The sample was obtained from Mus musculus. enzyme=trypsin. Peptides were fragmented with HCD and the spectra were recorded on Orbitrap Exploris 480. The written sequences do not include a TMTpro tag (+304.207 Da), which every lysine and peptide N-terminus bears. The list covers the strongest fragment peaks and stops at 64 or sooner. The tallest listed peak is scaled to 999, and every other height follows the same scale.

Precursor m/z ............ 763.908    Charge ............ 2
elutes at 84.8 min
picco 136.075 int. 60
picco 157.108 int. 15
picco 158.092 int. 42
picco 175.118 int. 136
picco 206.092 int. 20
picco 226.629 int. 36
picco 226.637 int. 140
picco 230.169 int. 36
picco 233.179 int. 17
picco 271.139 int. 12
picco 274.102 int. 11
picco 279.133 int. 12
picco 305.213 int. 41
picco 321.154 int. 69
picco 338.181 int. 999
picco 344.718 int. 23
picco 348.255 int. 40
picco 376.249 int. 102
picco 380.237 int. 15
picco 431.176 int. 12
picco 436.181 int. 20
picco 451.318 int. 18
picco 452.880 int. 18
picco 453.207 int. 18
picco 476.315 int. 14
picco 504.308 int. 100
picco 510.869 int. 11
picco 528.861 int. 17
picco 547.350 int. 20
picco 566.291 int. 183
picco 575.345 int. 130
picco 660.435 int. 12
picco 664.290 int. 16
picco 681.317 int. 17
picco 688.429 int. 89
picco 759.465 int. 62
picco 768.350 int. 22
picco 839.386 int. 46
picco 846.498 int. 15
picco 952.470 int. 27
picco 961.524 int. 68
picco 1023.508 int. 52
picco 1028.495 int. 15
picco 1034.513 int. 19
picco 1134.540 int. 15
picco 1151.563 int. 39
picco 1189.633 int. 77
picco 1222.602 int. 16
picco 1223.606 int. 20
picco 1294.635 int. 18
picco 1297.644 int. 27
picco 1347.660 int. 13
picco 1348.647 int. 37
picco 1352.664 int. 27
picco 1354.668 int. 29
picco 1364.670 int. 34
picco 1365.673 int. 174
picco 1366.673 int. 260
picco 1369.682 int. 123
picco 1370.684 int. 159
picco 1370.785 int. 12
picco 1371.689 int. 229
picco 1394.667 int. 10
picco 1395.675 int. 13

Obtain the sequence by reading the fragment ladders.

The neutral mass calculated from the precursor m/z 763.908 and charge 2+ is 1525.801 Da.

Stepping through the y ions from the C-terminus, beginning from water plus a proton (19.018):
y1 175.118: +156.100 = R
y2 338.181: +163.063 = Y
y3 453.207: +115.026 = D
y4 566.291: +113.084 = L/I
y5 681.317: +115.026 = D
y6 768.350: +87.033 = S
y7 839.386: +71.036 = A
y8 952.470: +113.084 = L/I
y9 1023.508: +71.038 = A
y10 1151.563: +128.055 = Q
Remaining mass between the last y ion and MH+: 375.25 = A with the terminal +304.21

The b-ion series, read from the N-terminus, with a start of 1.007 (one proton):
b1 376.249: +375.242 = A with the terminal +304.21
b2 504.308: +128.059 = Q
b3 575.345: +71.037 = A
b4 688.429: +113.084 = L/I
b5 759.465: +71.036 = A
b6 846.498: +87.033 = S
b7 961.524: +115.026 = D
b9 1189.633: +228.109 = possibly D + L/I, or E + V, or M + P
Last b -> MH+ - H2O (whole peptide): 319.17 = possibly R + Y

AQALASDLDYR is the matched peptide, and its calculated mass is 1525.806 Da. The steps do not tell L from I, so the letters chosen there are not shown by the ladders.

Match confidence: 0.99
Annotation: imm Y 136.08, y1-H2O 157.11, y1-NH3 158.09, y1 175.12, internal-ASD 274.10, cleaved tag 305.21, y2-NH3 321.15, y2 338.18, a1 348.26, b1 376.25, internal-SDLD 431.18, y3-NH3 436.18, y3 453.21, a2 476.32, b2 504.31, a3 547.35, y4 566.29, b3 575.35, a4 660.44, y5-NH3 664.29, y5 681.32, b4 688.43, b5 759.47, y6 768.35, y7 839.39, b6 846.50, y8 952.47, b7 961.52, y9 1023.51, y10-NH3 1134.54, y10 1151.56, b9 1189.63